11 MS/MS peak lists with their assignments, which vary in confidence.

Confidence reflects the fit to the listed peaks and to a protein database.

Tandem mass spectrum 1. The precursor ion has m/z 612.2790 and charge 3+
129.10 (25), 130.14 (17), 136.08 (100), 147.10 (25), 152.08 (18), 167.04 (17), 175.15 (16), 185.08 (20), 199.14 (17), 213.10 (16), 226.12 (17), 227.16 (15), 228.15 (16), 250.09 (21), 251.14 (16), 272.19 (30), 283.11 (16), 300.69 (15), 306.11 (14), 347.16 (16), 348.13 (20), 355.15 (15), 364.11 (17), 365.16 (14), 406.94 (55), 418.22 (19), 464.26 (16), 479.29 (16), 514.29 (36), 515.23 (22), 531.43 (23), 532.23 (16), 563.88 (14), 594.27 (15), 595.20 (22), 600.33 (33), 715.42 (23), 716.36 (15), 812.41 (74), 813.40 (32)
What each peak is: y1 +R (175.15), y2 +P (272.19), y5 +AEK (600.33), y5++ (300.69), y6 +D (715.42), y7 +P (812.41), y7++ (406.94), y8++ +D (464.26), b2-H3PO4 (199.14), y7 isotope (813.40)
Match: ES(ph)PSVLNTDPDAEKPR
Assignment confidence: moderate
Next best: ESPS(ph)VLNTDPDAEKPR [very weak]
The peaks do not settle the modification site.
Source protein: Potassium/sodium hyperpolarization-activated cyclic nucleotide-gated channel 1 (Hcn1, O88704) | Protein's organism: Mus musculus | Observed mass: 1833.815 Da

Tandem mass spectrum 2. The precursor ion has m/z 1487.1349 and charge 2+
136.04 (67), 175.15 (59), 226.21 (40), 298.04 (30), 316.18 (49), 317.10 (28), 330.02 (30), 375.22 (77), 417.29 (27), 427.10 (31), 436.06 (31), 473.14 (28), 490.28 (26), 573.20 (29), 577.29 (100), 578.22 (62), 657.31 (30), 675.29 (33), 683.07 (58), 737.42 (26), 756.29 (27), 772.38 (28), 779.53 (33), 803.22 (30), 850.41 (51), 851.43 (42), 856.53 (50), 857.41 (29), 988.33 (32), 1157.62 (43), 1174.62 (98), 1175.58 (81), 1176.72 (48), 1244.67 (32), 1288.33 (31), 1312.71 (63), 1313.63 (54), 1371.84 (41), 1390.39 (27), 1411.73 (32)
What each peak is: none made
Match: unknown
Observed mass: 2972.255 Da

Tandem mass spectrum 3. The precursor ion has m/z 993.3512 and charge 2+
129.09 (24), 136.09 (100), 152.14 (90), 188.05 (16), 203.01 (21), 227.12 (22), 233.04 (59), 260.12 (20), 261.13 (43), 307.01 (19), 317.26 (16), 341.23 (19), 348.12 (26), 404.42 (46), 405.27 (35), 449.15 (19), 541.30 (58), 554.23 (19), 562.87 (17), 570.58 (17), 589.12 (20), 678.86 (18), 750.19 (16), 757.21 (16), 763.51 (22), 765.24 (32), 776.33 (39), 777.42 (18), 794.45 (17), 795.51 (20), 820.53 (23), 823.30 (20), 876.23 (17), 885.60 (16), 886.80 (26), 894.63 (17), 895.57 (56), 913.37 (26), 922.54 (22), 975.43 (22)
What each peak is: none made
Match: no reliable match
Observed mass: 1984.688 Da

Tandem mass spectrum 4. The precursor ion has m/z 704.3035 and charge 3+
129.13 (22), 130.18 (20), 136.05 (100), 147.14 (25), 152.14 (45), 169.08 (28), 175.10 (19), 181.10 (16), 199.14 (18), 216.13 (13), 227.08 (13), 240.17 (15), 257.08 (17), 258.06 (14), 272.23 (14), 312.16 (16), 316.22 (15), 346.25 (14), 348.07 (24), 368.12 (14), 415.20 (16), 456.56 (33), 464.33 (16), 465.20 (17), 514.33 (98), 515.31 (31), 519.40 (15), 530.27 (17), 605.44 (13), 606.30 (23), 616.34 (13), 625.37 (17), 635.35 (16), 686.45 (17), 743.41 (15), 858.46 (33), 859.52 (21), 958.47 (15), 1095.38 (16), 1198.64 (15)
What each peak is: none made
Match: no confident match
Observed mass: 2109.889 Da

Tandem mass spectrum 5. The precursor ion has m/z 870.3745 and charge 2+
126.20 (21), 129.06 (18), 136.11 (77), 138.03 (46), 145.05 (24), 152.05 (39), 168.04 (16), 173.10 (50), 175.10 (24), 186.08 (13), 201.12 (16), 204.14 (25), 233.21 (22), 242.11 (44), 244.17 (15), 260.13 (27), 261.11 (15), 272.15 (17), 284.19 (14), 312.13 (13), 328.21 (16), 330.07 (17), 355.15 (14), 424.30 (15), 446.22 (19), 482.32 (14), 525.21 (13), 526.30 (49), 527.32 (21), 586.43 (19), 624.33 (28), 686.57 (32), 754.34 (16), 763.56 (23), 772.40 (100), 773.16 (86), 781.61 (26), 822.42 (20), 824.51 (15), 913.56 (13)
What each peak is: none made
Match: unassigned
Observed mass: 1738.734 Da

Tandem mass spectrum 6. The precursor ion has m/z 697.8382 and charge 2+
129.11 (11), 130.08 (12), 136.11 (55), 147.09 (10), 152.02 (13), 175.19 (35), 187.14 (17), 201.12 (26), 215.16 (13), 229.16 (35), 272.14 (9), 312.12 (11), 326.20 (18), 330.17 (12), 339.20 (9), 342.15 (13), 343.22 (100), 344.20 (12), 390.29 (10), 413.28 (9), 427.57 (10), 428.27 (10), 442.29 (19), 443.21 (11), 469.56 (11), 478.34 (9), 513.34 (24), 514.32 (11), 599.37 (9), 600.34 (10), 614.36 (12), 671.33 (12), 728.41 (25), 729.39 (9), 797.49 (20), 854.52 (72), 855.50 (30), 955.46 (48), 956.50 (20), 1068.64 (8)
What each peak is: none made
Match: not identified
Observed mass: 1393.662 Da

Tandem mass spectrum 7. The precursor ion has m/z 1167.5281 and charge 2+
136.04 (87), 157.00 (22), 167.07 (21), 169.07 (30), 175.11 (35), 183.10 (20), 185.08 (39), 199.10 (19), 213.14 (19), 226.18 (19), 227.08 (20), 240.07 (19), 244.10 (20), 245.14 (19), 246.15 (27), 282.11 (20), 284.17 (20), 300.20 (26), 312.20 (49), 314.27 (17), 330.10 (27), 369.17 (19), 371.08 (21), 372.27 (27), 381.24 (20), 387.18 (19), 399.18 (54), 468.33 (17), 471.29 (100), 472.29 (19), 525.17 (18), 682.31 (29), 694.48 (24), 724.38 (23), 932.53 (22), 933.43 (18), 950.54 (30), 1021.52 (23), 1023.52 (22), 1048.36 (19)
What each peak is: none made
Match: no peptide assigned
Observed mass: 2333.042 Da

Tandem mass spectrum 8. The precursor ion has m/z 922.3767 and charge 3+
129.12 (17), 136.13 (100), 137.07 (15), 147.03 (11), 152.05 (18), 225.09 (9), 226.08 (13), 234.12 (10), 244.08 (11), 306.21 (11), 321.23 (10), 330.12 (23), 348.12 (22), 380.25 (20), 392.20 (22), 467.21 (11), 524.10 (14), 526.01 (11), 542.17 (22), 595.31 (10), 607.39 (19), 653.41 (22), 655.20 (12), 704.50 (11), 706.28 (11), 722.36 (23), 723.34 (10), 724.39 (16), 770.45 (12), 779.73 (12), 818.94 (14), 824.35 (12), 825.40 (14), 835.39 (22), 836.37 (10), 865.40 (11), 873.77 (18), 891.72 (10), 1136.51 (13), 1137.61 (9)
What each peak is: y1 +K (147.03), y2 +S (234.12), y3 +S (321.23), y4 +A (392.20), y6 +SQ (607.39), y7 +D (722.36), y8 +I (835.39), y11 +SDV (1136.51), b3 +LEH (380.25), b4 +S (467.21), b5 +K (595.31), b6 +E (724.39), y1-H2O (129.12), b6-H2O (706.28), b9-H3PO4++ (526.01), b2-H2O or b4-H2O++ (225.09), y16++ or b23+++ (873.77), y7 isotope (723.34), y8 isotope (836.37), y11 isotope (1137.61)
Match: LEHSKES(ph)QES(ph)ADQSDVIDSQASSK
Assignment confidence: weak
Next best: LEHSKES(ph)QESADQS(ph)DVIDSQASSK [very weak]; LEHSKESQES(ph)ADQS(ph)DVIDSQASSK [very weak]
The peaks do not settle the modification site.
Source protein: Osteopontin (Spp1, P10923) | Protein's organism: Mus musculus | Observed mass: 2764.108 Da

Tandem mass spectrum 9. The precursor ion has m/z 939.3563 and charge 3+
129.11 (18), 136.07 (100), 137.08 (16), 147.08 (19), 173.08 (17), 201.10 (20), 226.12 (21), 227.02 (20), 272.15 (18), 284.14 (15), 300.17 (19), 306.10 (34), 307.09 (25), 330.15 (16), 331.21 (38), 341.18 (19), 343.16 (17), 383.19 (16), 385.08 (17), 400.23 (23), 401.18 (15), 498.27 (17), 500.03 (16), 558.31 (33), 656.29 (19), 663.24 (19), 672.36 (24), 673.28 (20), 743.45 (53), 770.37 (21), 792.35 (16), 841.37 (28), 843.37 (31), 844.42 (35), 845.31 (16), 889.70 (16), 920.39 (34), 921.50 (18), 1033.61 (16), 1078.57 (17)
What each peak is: none made
Match: none found
Observed mass: 2815.047 Da

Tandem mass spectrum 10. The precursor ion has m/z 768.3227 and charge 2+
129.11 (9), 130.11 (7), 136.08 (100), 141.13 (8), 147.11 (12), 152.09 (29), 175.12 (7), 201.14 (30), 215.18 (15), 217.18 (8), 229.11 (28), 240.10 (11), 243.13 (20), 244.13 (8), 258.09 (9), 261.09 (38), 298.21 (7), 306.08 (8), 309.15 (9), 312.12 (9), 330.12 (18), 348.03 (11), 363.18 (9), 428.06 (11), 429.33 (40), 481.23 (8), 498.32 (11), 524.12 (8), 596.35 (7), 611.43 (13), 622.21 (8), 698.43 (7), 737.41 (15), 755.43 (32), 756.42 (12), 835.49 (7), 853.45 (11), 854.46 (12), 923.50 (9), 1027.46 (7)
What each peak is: y1 +K (147.11), y5 (429.33), y6 +S(ph) (596.35), y9 +GSI (853.45), b2 +VE (229.11), y1-H2O (129.11), y3-NH3 (258.09), y6-H3PO4 (498.32), y7-H3PO4 (611.43), y7-H3PO4++ (306.08), y8-H3PO4 (698.43), y9-H3PO4 (755.43), y9-H2O (835.49), y10-H3PO4 (854.46), y10-H3PO4++ (428.06), b3-H3PO4 (298.21), a2 or y2-NH3 (201.14), y9-H3PO4 isotope (756.42)
Match: VES(ph)TSVGSIS(ph)PGGAK
Assignment confidence: weak
Next best: VESTS(ph)VGSIS(ph)PGGAK [very weak]; VEST(ph)SVGSIS(ph)PGGAK [very weak]
The peaks do not settle the modification site.
Source protein: Band 4.1-like protein 3 (Epb41l3, Q9WV92) | Protein's organism: Mus musculus | Observed mass: 1534.631 Da

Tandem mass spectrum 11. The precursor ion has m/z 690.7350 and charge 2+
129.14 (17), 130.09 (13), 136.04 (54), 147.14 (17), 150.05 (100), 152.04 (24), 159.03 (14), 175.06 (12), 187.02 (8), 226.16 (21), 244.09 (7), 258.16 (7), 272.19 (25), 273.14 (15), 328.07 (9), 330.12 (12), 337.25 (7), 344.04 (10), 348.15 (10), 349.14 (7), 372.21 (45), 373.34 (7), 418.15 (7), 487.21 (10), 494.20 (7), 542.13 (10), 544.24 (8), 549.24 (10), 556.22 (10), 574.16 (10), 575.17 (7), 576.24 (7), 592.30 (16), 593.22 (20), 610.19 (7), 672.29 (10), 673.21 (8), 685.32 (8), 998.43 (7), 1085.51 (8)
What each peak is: y1 +K (147.14), y3 +PQ (372.21), y4 +D (487.21), b2 +VS (187.02), y1-H2O (129.14), y2-NH3 (258.16), y6-H3PO4 (685.32), y10-H3PO4++ (592.30), a2 (159.03), y3 isotope (373.34)
Match: VSDS(ph)ES(ph)EDPQK
Assignment confidence: weak
Next best: VS(ph)DSES(ph)EDPQK [very weak]; VS(ph)DS(ph)ESEDPQK [very weak]
The peaks do not settle the modification site.
Source protein: Protein IWS1 homolog (Iws1, Q8C1D8) | Protein's organism: Mus musculus | Observed mass: 1379.455 Da

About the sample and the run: Organism of origin: Mus musculus. Source instrument: Orbitrap Fusion Lumos. The fragment scans are low resolution (about ±0.5 m/z).